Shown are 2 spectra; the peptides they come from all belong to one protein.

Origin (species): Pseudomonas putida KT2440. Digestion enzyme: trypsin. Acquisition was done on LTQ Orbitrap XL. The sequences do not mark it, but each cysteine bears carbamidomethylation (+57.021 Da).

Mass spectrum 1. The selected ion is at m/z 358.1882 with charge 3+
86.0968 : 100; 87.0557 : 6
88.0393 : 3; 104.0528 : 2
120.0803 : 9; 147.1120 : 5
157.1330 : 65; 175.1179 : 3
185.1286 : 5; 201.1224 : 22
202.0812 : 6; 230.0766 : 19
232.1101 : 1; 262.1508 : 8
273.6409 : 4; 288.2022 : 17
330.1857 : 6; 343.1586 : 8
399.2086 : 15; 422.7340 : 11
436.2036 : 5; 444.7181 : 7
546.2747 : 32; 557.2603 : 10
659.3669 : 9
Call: AINDIFHSR (prob. 99%)
Annotated peaks: 175.1179 = y(1) +R, 262.1508 = y(2) +S, 399.2086 = y(3) +H, 546.2747 = y(4) +F, 273.6409 = y(4)(2+), 659.3669 = y(5) +I, 330.1857 = y(5)(2+), 444.7181 = y(7)(2+) +ND, 185.1286 = b(2) +AI, 436.2036 = y(7)-NH3(2+), 157.1330 = a(2), 202.0812 = internal ND-CO, 230.0766 = internal ND, 343.1586 = internal IND, 86.0968 = Imm-L/I, 87.0557 = Imm-N, 88.0393 = Imm-D, 120.0803 = Imm-F

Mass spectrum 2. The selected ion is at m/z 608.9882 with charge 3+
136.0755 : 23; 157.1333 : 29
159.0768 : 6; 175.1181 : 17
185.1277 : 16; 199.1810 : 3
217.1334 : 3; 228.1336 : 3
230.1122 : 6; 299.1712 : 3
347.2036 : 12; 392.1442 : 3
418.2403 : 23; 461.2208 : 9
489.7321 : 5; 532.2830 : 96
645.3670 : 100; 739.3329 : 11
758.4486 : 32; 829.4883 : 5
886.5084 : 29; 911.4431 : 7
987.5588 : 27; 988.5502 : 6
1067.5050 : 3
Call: LADEFYVTGAIINAATR (prob. 99%)
Annotated peaks: 175.1181 = y(1) +R, 347.2036 = y(3) +AT, 418.2403 = y(4) +A, 532.2830 = y(5) +N, 645.3670 = y(6) +I, 758.4486 = y(7) +I, 829.4883 = y(8) +A, 886.5084 = y(9) +G, 987.5588 = y(10) +T, 185.1277 = b(2) +LA, 739.3329 = b(6), 1067.5050 = b(10), 157.1333 = a(2), 159.0768 = internal TG, 228.1336 = internal IN, 230.1122 = internal TGA, 299.1712 = internal INA, 392.1442 = internal DEF, 136.0755 = Imm-Y

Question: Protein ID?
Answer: Tetratricopeptide repeat protein (PP_1787, Q88LY9).

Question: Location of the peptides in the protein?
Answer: LADEFYVTGAIINAATR (86-102), AINDIFHSR (251-259).

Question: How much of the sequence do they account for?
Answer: 26 of 336 amino acid residues (8%).